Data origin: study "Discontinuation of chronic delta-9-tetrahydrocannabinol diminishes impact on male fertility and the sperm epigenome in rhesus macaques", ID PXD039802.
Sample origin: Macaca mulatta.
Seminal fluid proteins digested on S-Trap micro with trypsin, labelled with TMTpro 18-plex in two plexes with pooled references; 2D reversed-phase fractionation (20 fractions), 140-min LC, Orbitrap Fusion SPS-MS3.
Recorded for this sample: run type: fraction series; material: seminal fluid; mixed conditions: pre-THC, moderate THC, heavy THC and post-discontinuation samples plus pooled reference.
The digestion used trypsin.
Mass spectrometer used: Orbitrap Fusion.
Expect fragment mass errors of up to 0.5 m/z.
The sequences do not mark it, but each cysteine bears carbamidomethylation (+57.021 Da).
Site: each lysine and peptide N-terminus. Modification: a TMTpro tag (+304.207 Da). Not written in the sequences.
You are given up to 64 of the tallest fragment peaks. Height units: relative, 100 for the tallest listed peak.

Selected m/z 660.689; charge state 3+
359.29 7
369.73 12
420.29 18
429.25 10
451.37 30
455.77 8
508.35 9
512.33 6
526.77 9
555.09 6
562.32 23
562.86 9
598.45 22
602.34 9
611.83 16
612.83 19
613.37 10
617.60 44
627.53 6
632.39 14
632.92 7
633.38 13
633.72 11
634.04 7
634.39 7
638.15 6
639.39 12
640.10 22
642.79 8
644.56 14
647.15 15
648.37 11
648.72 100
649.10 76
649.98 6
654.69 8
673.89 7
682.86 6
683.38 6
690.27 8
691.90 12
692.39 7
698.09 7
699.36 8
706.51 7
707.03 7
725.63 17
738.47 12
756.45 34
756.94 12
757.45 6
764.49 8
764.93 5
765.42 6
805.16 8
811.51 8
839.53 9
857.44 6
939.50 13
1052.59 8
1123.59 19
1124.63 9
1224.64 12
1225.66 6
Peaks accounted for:
y1	451.37
y2	598.45
y3	699.36
y4	756.45
y5	857.44
y5(2+)	429.25
b4	939.50
b5	1052.59
b5(2+)	526.77
b6	1123.59
b6(2+)	562.32
b7	1224.64
b7(2+)	612.83
b9(2+)	691.90
y4-H2O	738.47
y5-H2O	839.53
y5-H2O(2+)	420.29
y6-H2O(2+)	455.77
y7-H2O(2+)	512.33
b8-H2O(2+)	632.39
b9-H2O(2+)	682.86
b6 M+1	1124.63
b7 M+1	1225.66
Rank 1: WFWDLATGTM(ox)K
Assignment confidence: very strong, 99%
Modifications: oxidation on M10 | Formula: C81[13C]14H140N16[15N]4O23S | Monoisotopic mass: 1979.0472 Da | Matched intensity: 36% | Bond coverage: 7 of 10 | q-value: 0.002